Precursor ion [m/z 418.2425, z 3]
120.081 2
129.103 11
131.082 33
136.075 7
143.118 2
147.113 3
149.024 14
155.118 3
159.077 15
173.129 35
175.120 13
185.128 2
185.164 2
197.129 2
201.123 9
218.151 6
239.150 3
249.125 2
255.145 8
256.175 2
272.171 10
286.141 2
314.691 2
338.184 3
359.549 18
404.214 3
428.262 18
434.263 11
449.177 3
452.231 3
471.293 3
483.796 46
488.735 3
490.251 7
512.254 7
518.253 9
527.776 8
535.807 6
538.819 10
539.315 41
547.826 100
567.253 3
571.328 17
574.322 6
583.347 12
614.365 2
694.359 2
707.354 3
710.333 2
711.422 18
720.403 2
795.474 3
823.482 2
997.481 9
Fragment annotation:
| m/z | ion |
|---|---|
| 175.120 | y1 |
| 272.171 | y2 |
| 428.262 | y4 |
| 614.365 | y6 |
| 711.422 | y7 |
| 434.263 | y8++ |
| 483.796 | y9++ |
| 547.826 | y10++ |
| 583.347 | y11++ |
| 159.077 | b2 |
| 255.145 | y2-NH3 |
| 538.819 | y10-H2O++ |
| 539.315 | y10-NH3++ |
| 131.082 | a2 |
| 197.129 | int(VP) |
Putative peptide: SAQVRPSVGVPR
Posterior probability: 99%
PTMs: none
Chemical formula: C53H93N19O16
Calculated monoisotopic mass: 1251.7048 Da
Mass error: +0.7 ppm
Explained intensity: 60%
Bonds covered: 9 of 11
Measured neutral mass: 1251.706 Da

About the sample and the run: Proteins were cut into peptides with trypsin. The peptide ions were fragmented by HCD; the mass spectrometer was Q Exactive.